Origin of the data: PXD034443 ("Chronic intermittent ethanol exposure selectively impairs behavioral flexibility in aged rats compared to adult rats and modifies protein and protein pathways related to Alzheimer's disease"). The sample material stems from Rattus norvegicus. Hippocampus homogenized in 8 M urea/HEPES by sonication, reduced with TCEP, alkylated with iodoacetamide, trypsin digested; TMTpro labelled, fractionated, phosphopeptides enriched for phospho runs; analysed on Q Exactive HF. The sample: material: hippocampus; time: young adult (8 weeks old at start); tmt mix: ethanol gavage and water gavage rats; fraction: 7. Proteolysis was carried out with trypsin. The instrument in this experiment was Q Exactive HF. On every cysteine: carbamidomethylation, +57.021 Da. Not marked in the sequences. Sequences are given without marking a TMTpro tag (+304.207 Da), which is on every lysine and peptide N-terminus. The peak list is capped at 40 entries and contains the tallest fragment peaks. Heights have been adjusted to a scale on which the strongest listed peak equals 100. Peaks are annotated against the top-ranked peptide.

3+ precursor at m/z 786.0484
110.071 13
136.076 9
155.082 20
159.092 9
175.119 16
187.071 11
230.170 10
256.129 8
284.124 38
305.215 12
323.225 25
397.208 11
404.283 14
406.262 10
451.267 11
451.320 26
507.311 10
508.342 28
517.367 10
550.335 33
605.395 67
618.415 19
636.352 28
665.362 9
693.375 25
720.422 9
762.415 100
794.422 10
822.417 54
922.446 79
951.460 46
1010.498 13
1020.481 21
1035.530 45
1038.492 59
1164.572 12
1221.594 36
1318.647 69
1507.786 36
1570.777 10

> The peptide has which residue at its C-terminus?
R, arginine.

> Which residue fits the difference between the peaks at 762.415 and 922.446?
The distance between the peaks is 160.031, which fits the residue mass of cysteine (C) with carbamidomethylation, 160.031.

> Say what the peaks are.
| m/z | ion |
|---|---|
| 136.076 | imm(Y) |
| 155.082 | internal-PG |
| 175.119 | y1+ |
| 187.071 | internal-EG |
| 284.124 | internal-PGE |
| 305.215 | cleaved tag |
| 397.208 | internal-PGEL |
| 406.262 | b1+ |
| 451.267 | y3+ |
| 507.311 | b2+ |
| 550.335 | y4+ |
| 636.352 | b3+ |
| 665.362 | y5+ |
| 693.375 | b4+ |
| 762.415 | y6+ |
| 794.422 | a5+ |
| 822.417 | b5+ |
| 922.446 | y7+ |
| 951.460 | b6+ |
| 1010.498 | a7+ |
| 1020.481 | b7-H2O+ |
| 1035.530 | y8+ |
| 1038.492 | b7+ |
| 1164.572 | y9+ |
| 1221.594 | y10+ |
| 1318.647 | y11+ |

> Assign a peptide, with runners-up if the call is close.
  TTEGEESPGELCPDVLYR - 0.99

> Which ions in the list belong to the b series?
b1, b2, b3, b4, b5, b6 and b7.

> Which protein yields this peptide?
Protein misato homolog 1 (Msto1, A6J6B0), residues 35 to 52.

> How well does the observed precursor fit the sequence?
Calc. m/z 786.0481, error +0.4 ppm.